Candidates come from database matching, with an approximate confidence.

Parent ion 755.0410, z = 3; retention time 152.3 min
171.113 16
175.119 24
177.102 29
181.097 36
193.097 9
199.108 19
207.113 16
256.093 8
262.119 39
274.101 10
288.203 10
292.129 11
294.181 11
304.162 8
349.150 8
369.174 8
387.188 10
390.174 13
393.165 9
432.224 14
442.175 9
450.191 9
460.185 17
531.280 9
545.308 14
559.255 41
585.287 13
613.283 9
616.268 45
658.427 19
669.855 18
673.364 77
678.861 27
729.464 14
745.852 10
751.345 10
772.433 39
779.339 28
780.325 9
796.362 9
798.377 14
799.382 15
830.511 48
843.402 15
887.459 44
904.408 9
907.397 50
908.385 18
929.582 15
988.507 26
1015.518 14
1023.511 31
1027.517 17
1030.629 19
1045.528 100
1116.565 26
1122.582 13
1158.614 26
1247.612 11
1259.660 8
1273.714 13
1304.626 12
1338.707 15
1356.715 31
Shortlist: {"[Carbamidomethyl]-M[Oxidation]PSAVGYQPTLGTDVGALQER": "65%"}
Explained peaks: 175.12 [y1] | 304.16 [y2] | 432.22 [y3] | 545.31 [y4] | 673.36 [y6] | 772.43 [y7] | 887.46 [y8] | 988.51 [y9] | 1045.53 [y10] | 1158.61 [y11] | 1259.66 [y12] | 1356.72 [y13] | 678.86 [y13(2+)] | 460.19 [b4] | 559.26 [b5] | 779.34 [b7] | 907.40 [b8] | 1027.52 [y10-H2O] | 1338.71 [y13-H2O] | 669.86 [y13-H2O(2+)] | 442.18 [b4-H2O] | 843.40 [b8-CH4SO] | 751.35 [a7] | 171.11 [int AV] | 181.10 [int PT-H2O] | 199.11 [int PT] | 256.09 [int GTD-H2O] | 274.10 [int GTD] | 292.13 [int YQ] | 349.15 [int GYQ] | 387.19 [int LGTD] | 585.29 [int PTLGTD]

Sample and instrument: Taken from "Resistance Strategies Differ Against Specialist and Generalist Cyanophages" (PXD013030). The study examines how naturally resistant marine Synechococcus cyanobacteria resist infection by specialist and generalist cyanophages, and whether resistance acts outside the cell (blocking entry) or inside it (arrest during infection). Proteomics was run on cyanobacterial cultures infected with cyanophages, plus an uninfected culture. The sample: organism: Synechococcus; treatment: cyanophage infection. The digest was prepared with trypsin. The fragmentation method was HCD, and the measurements were made on Q Exactive.